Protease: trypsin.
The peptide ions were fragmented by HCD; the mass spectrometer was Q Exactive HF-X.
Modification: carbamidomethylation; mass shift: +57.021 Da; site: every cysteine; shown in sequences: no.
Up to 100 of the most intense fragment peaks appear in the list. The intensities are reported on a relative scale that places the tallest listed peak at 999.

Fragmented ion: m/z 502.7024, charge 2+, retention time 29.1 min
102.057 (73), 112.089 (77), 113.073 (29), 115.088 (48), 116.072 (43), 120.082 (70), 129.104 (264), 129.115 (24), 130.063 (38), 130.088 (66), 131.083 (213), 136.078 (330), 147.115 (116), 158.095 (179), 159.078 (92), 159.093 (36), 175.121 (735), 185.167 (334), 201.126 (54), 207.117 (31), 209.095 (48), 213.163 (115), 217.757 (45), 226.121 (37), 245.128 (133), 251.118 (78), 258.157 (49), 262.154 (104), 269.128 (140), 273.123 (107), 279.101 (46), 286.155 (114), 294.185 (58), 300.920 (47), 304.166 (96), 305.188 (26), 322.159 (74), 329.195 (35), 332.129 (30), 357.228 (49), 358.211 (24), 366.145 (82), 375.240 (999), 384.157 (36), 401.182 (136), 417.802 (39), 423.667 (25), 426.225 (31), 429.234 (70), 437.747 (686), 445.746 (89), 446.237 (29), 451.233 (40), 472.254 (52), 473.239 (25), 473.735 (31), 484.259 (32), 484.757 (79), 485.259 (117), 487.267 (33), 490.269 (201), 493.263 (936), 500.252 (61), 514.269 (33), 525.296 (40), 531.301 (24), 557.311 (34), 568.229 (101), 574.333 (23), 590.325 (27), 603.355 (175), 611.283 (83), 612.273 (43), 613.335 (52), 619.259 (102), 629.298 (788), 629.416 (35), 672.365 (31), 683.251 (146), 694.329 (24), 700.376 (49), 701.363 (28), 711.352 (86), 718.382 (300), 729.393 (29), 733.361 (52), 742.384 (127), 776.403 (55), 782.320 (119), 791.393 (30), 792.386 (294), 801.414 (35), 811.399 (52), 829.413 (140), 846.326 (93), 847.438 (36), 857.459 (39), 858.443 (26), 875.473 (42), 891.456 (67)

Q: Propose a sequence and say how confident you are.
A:
1) SAYDMDM(ox)R (90%)
2) SAYDM(ox)DMR (5%)

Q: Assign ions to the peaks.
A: 175.121 is y1; 136.078 is imm Y; 131.083 is a2; 158.095 is y1-17; 683.251 is y5; 782.320 is y6-64; 619.259 is y5-64; 568.229 is y4; 846.326 is y6; 159.078 is b2; 112.089 is imm R-17; 322.159 is y2; 423.667 is y6^2+; 129.115 is imm R
Another precursor seems to contribute: ERDIDLSR (2+, m/z 502.27): 262.154 is y2; 286.155 is b2; 375.240 is y3; 401.182 is b3; 490.269 is y4; 514.269 is b4; 603.355 is y5; 629.298 is b5; 718.382 is y6; 742.384 is b6; 829.413 is b7